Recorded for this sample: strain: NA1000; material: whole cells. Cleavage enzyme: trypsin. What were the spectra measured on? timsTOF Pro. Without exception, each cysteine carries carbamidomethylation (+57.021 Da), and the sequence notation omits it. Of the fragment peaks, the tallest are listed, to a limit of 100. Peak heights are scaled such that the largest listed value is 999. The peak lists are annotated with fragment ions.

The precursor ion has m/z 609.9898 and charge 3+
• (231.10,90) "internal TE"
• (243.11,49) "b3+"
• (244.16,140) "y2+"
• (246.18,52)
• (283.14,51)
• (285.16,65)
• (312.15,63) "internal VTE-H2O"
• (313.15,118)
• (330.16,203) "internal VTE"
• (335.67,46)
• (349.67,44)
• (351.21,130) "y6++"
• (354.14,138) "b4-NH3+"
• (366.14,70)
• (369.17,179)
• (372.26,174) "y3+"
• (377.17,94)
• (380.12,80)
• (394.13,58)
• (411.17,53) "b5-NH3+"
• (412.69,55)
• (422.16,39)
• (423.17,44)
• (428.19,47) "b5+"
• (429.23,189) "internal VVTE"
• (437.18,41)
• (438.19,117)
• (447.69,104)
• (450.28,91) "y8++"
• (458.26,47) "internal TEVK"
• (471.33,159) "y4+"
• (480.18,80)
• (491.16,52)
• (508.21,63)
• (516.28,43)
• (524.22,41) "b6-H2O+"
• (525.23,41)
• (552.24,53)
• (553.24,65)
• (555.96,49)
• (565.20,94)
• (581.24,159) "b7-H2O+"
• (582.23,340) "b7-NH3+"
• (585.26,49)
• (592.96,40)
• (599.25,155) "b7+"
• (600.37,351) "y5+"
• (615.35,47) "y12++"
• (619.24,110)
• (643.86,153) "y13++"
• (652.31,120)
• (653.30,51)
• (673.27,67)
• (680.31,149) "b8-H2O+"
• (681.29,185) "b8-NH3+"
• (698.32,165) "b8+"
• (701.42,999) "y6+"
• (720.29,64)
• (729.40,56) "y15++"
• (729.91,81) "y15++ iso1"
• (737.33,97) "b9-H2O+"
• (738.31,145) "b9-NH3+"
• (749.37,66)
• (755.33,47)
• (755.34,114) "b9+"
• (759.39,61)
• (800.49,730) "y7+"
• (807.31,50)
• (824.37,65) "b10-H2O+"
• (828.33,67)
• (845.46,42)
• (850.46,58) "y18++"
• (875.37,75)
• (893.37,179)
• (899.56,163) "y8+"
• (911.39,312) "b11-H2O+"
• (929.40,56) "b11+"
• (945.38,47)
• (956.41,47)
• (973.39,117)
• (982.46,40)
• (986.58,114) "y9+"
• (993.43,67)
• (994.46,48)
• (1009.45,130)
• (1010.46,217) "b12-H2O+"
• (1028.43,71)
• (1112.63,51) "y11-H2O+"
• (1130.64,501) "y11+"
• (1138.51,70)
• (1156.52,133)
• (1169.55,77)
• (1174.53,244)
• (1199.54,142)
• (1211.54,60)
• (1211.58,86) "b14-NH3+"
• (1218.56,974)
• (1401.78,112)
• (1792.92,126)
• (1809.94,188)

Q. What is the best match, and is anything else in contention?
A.
  QGGQGNGVGSSVVTEVKPK [secure]